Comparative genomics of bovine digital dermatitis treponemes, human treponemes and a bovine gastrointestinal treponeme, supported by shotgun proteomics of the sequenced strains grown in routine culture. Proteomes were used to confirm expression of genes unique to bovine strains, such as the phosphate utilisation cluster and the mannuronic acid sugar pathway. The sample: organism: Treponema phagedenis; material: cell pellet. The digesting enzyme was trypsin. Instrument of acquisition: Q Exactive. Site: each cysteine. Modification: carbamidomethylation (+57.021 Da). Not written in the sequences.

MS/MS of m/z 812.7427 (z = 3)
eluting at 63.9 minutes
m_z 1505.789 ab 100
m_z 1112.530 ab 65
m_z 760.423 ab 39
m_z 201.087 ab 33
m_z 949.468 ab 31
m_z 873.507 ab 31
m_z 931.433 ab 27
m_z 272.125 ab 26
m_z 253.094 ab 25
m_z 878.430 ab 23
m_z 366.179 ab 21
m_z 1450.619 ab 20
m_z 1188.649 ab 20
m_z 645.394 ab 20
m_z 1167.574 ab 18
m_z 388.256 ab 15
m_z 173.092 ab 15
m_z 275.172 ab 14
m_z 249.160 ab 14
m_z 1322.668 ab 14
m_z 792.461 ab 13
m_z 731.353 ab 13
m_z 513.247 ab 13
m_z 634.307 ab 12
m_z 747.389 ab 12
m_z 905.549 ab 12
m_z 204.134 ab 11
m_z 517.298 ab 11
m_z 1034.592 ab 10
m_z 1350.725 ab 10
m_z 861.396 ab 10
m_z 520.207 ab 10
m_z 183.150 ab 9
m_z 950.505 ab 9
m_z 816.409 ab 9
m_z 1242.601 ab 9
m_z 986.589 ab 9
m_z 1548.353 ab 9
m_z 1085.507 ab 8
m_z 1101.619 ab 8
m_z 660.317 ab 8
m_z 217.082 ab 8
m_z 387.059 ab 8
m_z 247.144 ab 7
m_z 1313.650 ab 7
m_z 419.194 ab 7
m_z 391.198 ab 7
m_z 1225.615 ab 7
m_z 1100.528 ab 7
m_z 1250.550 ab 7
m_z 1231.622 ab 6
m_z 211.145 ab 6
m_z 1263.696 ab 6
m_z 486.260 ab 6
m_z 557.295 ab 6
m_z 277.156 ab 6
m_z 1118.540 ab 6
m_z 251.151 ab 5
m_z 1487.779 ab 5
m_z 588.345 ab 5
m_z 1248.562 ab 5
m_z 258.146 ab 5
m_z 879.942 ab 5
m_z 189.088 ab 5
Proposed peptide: AEAFFLHDPGYSDLLDKELAGK (99%)
Peaks accounted for: 204.134 is y_2 | 275.172 is y_3 | 388.256 is y_4 | 517.298 is y_5 | 645.394 is y_6 | 760.423 is y_7 | 873.507 is y_8 | 986.589 is y_9 | 1101.619 is y_10 | 1188.649 is y_11 | 1505.789 is y_14 | 201.087 is b_2 | 272.125 is b_3 | 419.194 is b_4 | 816.409 is b_7 | 931.433 is b_8 | 1085.507 is b_10 | 1248.562 is b_11 | 1450.619 is b_13 | 258.146 is y_3-NH3 | 1487.779 is y_14-H2O | 173.092 is a_2 | 391.198 is a_4 | 251.151 is internal LH | 253.094 is internal HD | 366.179 is internal LHD | 486.260 is internal LDKE | 513.247 is internal FLHD | 520.207 is internal PGYSD